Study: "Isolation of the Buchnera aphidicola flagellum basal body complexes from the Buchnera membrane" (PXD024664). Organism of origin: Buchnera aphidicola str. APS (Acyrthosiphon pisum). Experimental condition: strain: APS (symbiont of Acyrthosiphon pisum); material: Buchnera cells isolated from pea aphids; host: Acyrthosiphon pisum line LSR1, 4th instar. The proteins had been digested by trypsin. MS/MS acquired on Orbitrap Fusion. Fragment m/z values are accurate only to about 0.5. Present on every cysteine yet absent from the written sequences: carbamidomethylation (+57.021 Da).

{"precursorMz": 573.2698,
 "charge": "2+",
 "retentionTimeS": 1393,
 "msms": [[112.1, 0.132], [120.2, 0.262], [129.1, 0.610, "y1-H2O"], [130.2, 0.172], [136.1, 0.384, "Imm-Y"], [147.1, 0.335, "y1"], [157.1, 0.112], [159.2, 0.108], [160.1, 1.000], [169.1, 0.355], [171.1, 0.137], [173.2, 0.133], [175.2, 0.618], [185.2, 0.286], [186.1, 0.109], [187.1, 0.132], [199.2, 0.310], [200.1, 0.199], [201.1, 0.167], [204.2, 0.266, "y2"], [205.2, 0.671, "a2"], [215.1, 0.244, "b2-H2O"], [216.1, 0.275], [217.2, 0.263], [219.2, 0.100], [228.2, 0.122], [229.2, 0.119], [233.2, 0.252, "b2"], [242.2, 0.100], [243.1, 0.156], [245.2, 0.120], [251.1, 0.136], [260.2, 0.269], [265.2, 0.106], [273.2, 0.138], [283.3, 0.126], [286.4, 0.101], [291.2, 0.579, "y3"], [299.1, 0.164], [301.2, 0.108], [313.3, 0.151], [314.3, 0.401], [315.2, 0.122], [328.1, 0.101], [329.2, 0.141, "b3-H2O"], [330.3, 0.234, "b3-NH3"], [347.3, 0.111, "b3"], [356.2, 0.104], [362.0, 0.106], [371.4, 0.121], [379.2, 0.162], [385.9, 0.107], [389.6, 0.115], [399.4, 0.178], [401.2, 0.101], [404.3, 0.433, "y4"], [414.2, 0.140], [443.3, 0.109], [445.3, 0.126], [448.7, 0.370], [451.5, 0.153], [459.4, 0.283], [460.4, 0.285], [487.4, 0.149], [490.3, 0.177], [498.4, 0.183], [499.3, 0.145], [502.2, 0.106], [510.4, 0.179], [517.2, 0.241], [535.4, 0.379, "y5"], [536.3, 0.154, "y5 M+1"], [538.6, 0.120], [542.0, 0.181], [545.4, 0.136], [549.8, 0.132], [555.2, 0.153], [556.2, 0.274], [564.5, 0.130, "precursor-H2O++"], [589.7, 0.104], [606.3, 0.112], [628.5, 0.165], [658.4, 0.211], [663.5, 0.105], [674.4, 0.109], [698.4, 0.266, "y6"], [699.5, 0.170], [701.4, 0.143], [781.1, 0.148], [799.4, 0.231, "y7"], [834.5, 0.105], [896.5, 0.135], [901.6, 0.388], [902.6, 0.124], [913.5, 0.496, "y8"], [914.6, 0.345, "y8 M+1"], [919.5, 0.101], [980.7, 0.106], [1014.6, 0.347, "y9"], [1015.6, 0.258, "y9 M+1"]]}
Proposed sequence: MTNTYMLSGK
Probability correct: 99%
Molecular formula: C48H80N12O16S2; Theoretical neutral mass: 1144.5257 Da; Precursor error: -0.5 ppm; Bond coverage: 9 of 9; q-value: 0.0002; Source protein: Metalloprotease TldD homolog (tldD, P57478); Observed mass: 1144.525 Da; Order not fixed by the main ion series: none